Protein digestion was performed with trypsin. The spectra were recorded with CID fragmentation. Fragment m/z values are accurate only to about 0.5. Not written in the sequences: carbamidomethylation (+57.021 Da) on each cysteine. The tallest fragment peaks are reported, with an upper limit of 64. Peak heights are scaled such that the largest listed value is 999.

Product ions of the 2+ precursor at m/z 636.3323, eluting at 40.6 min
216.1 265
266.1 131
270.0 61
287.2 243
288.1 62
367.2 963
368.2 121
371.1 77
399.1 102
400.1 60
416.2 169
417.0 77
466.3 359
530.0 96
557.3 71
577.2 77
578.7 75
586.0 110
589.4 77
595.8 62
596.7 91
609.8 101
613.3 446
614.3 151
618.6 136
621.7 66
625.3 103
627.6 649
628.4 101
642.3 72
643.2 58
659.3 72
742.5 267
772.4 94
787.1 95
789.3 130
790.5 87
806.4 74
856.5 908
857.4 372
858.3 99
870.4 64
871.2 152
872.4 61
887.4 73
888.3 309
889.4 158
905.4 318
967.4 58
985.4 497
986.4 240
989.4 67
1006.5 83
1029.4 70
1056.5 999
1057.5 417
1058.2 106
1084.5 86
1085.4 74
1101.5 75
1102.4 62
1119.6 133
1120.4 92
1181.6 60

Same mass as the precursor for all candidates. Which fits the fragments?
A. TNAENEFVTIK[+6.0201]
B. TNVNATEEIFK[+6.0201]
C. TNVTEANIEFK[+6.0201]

Answer A: TNAENEFVTIK[+6.0201].

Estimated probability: 99%
Assigned peaks: y9 1056.5 | y3 367.2 | y7 856.5 | p-18^2+ 627.6 | y8 985.4 | y5 613.3 | y9 isotope 1057.5 | y7 isotope 857.4 | y4 466.3 | b8 905.4 | b8-17 888.3 | y6 742.5 | b2 216.1 | b3 287.2 | y8 isotope 986.4 | b4 416.2 | b8-17 isotope 889.4 | y5 isotope 614.3 | b10 1119.6 | y2 266.1 | b7-17 789.3 | y3 isotope 368.2 | y10^2+ 586.0 | b4-17 399.1 | b9 1006.5 | b10-18 1101.5 | b7 806.4 | b8-18 887.4 | b6 659.3 | b6-17 642.3 | b9-17 989.4 | b3-17 270.0